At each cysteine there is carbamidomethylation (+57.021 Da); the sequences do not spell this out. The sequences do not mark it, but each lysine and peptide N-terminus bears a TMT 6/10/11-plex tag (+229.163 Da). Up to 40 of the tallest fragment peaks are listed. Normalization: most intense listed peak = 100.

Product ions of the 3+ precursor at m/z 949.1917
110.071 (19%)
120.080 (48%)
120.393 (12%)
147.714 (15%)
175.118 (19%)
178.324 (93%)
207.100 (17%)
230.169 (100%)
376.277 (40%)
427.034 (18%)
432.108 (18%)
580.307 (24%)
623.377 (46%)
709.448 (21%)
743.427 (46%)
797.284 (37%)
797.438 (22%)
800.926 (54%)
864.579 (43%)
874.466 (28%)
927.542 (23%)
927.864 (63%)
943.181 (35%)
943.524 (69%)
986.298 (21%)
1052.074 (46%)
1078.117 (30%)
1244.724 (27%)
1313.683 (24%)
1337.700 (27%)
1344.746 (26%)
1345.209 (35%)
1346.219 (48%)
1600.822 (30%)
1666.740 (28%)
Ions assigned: 376.277 -> y1 +K, 864.579 -> y3 +MK, 623.377 -> y6²⁺ +FAY, 1052.074 -> y14²⁺, 743.427 -> b4, 943.524 -> b6 +LS, 580.307 -> b8²⁺ +ES, 1600.822 -> b12, 800.926 -> b12²⁺, 874.466 -> b13²⁺ +F, 943.181 -> prec-H2O³⁺, 120.080 -> imm. F, 230.169 -> tag ion
Likeliest peptide: RLEDLSESIVNDFAYMKK
Estimated probability: 90%
Modifications: only the fixed ones; Elemental formula: C119[13C]12H212N27[15N]3O37S; Monoisotopic mass: 2844.5664 Da; Precursor error: -4.6 ppm; Intensity explained: 49%; Bonds covered: 7 of 17; Taxon: Homo sapiens

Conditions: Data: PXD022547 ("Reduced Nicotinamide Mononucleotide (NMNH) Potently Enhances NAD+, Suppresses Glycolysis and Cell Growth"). Species: Homo sapiens. Sample details: material: cultured cells. The protein sample was treated with trypsin for digestion. These are HCD spectra acquired on Orbitrap Fusion Lumos.